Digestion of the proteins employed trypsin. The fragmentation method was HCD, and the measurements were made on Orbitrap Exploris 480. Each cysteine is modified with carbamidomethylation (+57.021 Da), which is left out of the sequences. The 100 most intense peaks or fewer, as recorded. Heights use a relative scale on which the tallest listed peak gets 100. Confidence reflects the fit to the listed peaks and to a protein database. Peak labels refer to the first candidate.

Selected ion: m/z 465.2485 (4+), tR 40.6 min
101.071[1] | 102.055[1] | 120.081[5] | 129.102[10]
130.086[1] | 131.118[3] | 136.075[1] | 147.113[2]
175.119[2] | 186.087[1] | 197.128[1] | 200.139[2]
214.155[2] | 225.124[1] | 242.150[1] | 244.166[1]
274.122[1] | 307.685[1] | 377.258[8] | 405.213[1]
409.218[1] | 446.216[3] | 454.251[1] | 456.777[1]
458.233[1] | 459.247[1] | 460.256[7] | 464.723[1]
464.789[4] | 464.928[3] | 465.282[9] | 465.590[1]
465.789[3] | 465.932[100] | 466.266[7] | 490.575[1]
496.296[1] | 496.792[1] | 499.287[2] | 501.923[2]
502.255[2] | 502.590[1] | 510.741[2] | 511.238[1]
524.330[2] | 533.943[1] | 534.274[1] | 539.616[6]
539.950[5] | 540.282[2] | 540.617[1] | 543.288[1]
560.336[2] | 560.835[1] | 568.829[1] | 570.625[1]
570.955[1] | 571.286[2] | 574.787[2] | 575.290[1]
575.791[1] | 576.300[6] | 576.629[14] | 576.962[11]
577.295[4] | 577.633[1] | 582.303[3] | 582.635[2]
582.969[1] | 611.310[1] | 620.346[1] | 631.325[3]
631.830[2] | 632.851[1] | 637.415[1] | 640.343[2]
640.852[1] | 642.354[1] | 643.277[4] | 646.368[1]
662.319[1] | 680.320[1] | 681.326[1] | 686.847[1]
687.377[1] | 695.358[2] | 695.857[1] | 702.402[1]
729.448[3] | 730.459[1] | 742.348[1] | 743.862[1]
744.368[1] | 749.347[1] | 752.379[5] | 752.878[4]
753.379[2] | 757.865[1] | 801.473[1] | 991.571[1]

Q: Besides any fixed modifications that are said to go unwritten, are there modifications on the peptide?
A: No, none to report.

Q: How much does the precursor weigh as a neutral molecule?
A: The expression (m/z − 1.00728) × 4 evaluates to 1856.965 Da.

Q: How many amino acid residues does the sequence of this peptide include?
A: A total of 15 residues.

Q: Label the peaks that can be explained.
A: 175.119 y1; 405.213 y3; 446.216 y7++; 510.741 y8++; 574.787 y9++; 631.325 y10++; 695.358 y11++; 752.379 y12++; 501.923 y12+++; 539.616 y13+++; 582.303 y14+++; 242.150 b2; 686.847 y11-NH3++; 743.862 y12-NH3++; 225.124 b2-NH3; 214.155 a2; 499.287 internal QLKE; 101.071 immonium Q; 102.055 immonium E; 502.255 y12+++ M+1; 502.590 y12+++ M+2; 511.238 y8++ M+1; 539.950 y13+++ M+1; 540.282 y13+++ M+2; 540.617 y13+++ M+3; 575.290 y9++ M+1; 575.791 y9++ M+2; 582.635 y14+++ M+1; 582.969 y14+++ M+2; 631.830 y10++ M+1; 695.857 y11++ M+1; 744.368 y12-NH3++ M+1; 752.878 y12++ M+1; 753.379 y12++ M+2

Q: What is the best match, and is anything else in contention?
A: IQINQLKENRTDTER [very strong, 99%]

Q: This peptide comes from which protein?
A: TolC family protein (DWZ32_01615, A0AB37MHR3, Bacteroides intestinalis), residues 345 to 359; it is shared, with other genes numbering 3.

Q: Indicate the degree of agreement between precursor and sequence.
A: The calculated m/z equals 465.2499; accordingly, the error equals -3.0 ppm.

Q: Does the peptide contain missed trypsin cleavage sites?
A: The enzyme failed to cut after K7 and R10, giving a count of 2.